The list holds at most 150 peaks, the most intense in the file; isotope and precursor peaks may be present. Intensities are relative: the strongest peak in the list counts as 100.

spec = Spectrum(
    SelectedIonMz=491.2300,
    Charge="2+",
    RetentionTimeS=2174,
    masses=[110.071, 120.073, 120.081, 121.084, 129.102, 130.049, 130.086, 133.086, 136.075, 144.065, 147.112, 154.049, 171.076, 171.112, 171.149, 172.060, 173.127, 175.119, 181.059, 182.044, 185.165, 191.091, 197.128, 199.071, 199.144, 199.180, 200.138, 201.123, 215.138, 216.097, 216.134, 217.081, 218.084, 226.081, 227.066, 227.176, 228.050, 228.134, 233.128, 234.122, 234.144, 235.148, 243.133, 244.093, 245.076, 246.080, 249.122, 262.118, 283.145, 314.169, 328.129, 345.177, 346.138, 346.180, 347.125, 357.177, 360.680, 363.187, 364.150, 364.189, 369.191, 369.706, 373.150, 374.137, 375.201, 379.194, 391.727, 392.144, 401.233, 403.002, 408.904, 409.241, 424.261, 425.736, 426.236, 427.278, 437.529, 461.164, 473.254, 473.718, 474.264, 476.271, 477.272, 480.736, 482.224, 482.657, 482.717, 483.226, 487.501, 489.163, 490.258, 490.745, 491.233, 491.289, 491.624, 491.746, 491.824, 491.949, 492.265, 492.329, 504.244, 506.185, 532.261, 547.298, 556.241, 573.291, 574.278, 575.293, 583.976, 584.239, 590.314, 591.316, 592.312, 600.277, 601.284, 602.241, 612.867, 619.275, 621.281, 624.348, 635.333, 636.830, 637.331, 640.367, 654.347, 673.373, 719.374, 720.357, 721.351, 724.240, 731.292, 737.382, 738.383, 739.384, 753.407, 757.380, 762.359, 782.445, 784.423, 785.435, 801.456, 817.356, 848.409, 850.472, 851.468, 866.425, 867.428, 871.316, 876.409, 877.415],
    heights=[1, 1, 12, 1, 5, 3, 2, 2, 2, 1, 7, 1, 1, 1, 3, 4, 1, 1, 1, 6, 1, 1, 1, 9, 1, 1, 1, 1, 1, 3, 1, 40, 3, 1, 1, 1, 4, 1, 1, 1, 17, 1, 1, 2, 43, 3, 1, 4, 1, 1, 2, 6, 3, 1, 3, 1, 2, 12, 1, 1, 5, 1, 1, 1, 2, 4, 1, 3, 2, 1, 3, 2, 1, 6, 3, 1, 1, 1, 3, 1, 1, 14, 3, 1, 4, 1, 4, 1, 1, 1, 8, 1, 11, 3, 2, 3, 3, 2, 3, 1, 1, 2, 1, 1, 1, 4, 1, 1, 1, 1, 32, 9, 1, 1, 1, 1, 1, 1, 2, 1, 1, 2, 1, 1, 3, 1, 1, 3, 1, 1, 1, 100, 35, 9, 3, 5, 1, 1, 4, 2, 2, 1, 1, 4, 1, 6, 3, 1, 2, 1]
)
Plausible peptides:
1. N[Deamidated]EFNLESK: very high
Calculated monoisotopic mass: 980.4451 Da; Explained intensity: 70%; Bonds covered: 7 of 7; Observed mass: 980.445 Da; Order taken from the database: none
Assigned peaks: 737.382: y6, 245.076: b2, 217.081: a2, 738.383: y6 isotope, 590.314: y5, 234.144: y2, 476.271: y4, 120.081: imm F, 363.187: y3, 591.316: y5 isotope, 739.384: y6 2nd isotope, 147.112: y1, 345.177: y3-H2O, 866.425: y7, 129.102: y1-H2O, 369.191: y6++, 228.050: b2-NH3, 482.224: parent-H2O++, 482.717: parent-NH3++, 262.118: int(FN), 573.291: y5-NH3, 246.080: b2 isotope, 218.084: a2 isotope, 720.357: y6-NH3, 867.428: y7 isotope, 392.144: b3, 477.272: y4 isotope, 360.680: y6-NH3++, 130.086: y1-NH3, 375.201: int(FNL), 506.185: b4, 719.374: y6-H2O, 489.163: b4-NH3, 504.244: int(EFNL), 243.133: int(LE), 848.409: y7-H2O, 227.066: b2-H2O, 216.134: y2-H2O, 215.138: int(LE-CO), 619.275: b5, 357.177: int(NLE), 364.189: y3 isotope, 228.134: int(NL), 234.122: int(FN-CO), 374.137: b3-H2O, 235.148: y2 isotope, 731.292: b6-NH3, 346.180: y3-H2O isotope, 121.084: imm F isotope, 602.241: b5-NH3, 200.138: int(NL-CO), 364.150: a3

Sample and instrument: Sampled organism(s): Homo sapiens. The digestion used trypsin. Fragmentation method: HCD.